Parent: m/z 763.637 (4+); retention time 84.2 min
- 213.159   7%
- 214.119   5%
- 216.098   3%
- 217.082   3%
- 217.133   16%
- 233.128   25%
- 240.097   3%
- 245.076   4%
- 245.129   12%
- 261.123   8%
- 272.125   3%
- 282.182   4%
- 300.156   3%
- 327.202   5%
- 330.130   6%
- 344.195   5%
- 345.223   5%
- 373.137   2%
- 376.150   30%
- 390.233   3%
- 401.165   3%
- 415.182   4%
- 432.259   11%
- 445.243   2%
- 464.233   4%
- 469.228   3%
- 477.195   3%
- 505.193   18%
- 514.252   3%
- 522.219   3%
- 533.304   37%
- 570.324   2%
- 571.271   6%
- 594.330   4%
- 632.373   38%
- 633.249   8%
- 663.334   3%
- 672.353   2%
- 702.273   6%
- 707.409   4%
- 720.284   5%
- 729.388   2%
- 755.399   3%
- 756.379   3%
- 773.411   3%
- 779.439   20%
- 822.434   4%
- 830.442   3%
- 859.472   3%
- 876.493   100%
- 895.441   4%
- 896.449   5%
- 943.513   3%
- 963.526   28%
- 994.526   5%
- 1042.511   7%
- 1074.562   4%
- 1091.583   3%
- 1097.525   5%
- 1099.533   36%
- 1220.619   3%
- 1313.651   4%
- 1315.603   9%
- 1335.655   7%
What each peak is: y3 = 345.22 | y4 = 432.26 | y5 = 533.30 | y6 = 632.37 | y7 = 779.44 | y8 = 876.49 | y9 = 963.53 | y10 = 1091.58 | y11 = 1220.62 | y12 = 1335.66 | y20^3 = 756.38 | b3 = 300.16 | b4 = 415.18 | b5 = 514.25 | b6 = 571.27 | y8-NH3 = 859.47 | y10-NH3 = 1074.56 | y16-H2O^2 = 896.45 | b13-H2O^2 = 663.33 | internal TN = 216.10 | internal DE-CO = 217.08 | internal PF-CO = 217.13 | internal PY-CO = 233.13 | internal DE = 245.08 | internal PF = 245.13 | internal PY = 261.12 | internal DVG = 272.13 | internal DDV = 330.13 | internal TNK = 344.20 | internal DEQ = 373.14 | internal PYD = 376.15 | internal TTNK = 445.24 | internal PYDE = 505.19 | internal PYDEQ = 633.25 | internal PYDEQS = 720.28
Possible sequences:
1. ALDDVGITTNKNTIPYDEQSPFVTSGIR (confident, 99%)
PTMs: none
Elemental formula: C133H211N35O47
Monoisotopic mass: 3050.5197 Da
Share of listed intensity explained: 75%
Bonds covered: 15 of 27
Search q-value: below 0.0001
Species: Priestia megaterium
Observed mass: 3050.519 Da
Residues the ladder does not order: A1-D3, I7-T8, T9-Y16, G26-R28
Likely also present: VLSMCTADLGFTAAK, 2+, precursor 764.38. Ions: b2 = 213.16 | y4 = 390.23 | y7 = 707.41 | y8 = 822.43 | y10 = 994.53 | y11 = 1097.53 | y13 = 1315.60

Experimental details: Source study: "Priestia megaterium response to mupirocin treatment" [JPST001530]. The sample was sourced from Priestia megaterium NBRC 15308 = ATCC 14581. Proteomic analysis of Priestia megaterium cells on a Q Exactive mass spectrometer. Proteins were proteolysed with trypsin. Run on Q Exactive.